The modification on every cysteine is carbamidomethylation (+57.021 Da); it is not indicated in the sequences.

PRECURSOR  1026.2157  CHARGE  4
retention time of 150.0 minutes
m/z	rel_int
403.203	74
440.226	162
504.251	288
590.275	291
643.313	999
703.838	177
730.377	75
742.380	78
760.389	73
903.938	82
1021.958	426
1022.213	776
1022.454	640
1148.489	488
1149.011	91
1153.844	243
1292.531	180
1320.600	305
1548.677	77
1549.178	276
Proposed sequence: RASAAADVHQGDLNLSAEPREPDLFSDSDDDFAADNNR (low, 60%)
Fragment matches:
ion	m/z
b7	643.313
p-NH3^4+ iso1	1022.213
y20^2+	1148.489
p-NH3^4+	1021.958
b12^2+	590.275
b10^2+	504.251
y31^3+	1153.844
b14^2+	703.838
b9^2+	440.226
b18^2+	903.938
b8	742.380
y3	403.203

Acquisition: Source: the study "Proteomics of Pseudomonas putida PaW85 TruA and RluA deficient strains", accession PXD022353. Species of origin: Pseudomonas putida KT2440. The sample: strain: PaW85 (KT2440 isogenic); material: whole cells; genotype: rluA deletion; medium: M9 glucose + casamino acids; time: mid-log phase. The digestion used trypsin. Note that the instrument was LTQ Orbitrap XL.